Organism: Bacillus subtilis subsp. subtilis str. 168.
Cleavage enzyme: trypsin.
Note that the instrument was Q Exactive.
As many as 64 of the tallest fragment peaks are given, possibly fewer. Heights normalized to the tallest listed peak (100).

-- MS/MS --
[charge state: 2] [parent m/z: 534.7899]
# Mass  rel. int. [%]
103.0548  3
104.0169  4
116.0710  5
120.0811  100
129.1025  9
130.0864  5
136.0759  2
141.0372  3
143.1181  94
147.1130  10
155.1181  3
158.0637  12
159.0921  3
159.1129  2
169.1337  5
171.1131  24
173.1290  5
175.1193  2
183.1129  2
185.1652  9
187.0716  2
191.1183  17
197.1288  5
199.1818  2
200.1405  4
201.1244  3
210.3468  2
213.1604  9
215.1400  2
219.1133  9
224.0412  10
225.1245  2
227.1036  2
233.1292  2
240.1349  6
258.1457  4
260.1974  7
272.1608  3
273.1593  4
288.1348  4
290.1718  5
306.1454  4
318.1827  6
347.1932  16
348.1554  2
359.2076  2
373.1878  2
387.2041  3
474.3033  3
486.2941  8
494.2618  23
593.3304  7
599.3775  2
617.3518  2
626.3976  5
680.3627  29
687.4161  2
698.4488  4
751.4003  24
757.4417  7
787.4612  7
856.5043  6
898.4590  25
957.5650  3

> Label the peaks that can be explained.
147.1130 -> y1 +K, 290.1718 -> y2 +E[+14.0157], 347.1932 -> y3 +G, 494.2618 -> y4 +F, 593.3304 -> y5 +V, 680.3627 -> y6 +S, 751.4003 -> y7 +A, 171.1131 -> b2 +GI, 318.1827 -> b3 +F, 129.1025 -> y1-H2O, 130.0864 -> y1-NH3, 272.1608 -> y2-H2O, 143.1181 -> a2, 191.1183 -> int(FA-CO), 219.1133 -> int(FA), 240.1349 -> int(ASV-H2O), 258.1457 -> int(ASV), 288.1348 -> int(FAS-H2O), 306.1454 -> int(FAS), 348.1554 -> int(FGE[+14.0157]), 120.0811 -> Imm-F

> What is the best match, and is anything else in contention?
{"GIFASVFGE[+14.0157]K": 0.90}

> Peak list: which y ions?
y1, y2, y3, y4, y5, y6 and y7.

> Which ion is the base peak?
The annotation at m/z 120.0811 is Imm-F, which stands for the immonium ion of phenylalanine.